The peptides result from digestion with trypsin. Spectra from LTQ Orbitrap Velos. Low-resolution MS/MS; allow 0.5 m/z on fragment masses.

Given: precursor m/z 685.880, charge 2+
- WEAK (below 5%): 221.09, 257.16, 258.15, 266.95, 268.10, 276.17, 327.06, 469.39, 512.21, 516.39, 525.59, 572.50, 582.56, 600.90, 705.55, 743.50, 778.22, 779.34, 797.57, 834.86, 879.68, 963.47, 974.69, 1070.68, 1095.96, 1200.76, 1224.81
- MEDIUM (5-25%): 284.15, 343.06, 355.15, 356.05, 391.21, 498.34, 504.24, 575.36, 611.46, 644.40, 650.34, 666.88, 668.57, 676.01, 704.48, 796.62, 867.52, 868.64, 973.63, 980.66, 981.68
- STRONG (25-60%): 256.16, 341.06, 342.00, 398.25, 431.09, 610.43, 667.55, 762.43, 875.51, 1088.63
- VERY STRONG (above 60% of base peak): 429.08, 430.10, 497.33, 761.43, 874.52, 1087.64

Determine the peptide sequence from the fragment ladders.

Given a precursor m/z of 685.880 and a charge of 2+, the neutral mass equals 1369.745 Da.

y ions, from the C-terminus, starting at water plus a proton (19.018):
y2 276.17: +257.15 = maybe A + W, or C(+57.02) + P, or E + K/Q, or R + T; order not shown
y3 391.21: +115.04 = D
y4 504.24: +113.03 = L/I
y5 575.36: +71.12 = A
y6 704.48: +129.12 = E
y7 761.43: +56.95 = G
y8 874.52: +113.09 = L/I
y9 973.63: +99.11 = V
y10 1087.64: +114.01 = N
y11 1200.76: +113.12 = L/I
From the last y ion to the intact peptide (MH+): 169.99 = L/I with the terminal +57.02

From the N-terminus, the b series, with one proton (1.007) as its origin:
b2 284.15: +283.14 = maybe P + W; order not shown
b3 398.25: +114.10 = N
b4 497.33: +99.08 = V
b5 610.43: +113.10 = L/I
b6 667.55: +57.12 = G
b7 796.62: +129.07 = E
b8 867.52: +70.90 = A
b9 980.66: +113.14 = L/I
b11 1224.81: +244.15 = maybe D + E, or F + P, or L/I + M, or M(+15.99) + P; order not shown
From the last b ion up to MH+ less water: 127.93 = K/Q

The complement of y 276.17 lies 129.22 from b 1224.81: E

Sequence matched: [Carbamidomethyl]-IINVIGEAIDEK (theoretical mass 1369.745 Da). The ladders do not distinguish L from I or K from Q.

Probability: 85%
Annotated peaks: y2 (276.17) | y3 (391.21) | y4 (504.24) | y5 (575.36) | y6 (704.48) | y7 (761.43) | y8 (874.52) | y9 (973.63) | y10 (1087.64) | y11 (1200.76) | y11(2+) (600.90) | b2 (284.15) | b3 (398.25) | b4 (497.33) | b5 (610.43) | b6 (667.55) | b7 (796.62) | b8 (867.52) | b9 (980.66) | b11 (1224.81) | y7-H2O (743.50) | y10-NH3 (1070.68) | b6-NH3 (650.34) | a2 (256.16) | a4 (469.39) | a5 (582.56) | b4 M+1 (498.34) | b5 M+1 (611.46) | b6 M+1 (668.57) | y6 M+1 (705.55) | y7 M+1 (762.43) | b7 M+1 (797.57) | b8 M+1 (868.64) | y8 M+1 (875.51) | y9 M+1 (974.69) | b9 M+1 (981.68) | y10 M+1 (1088.63)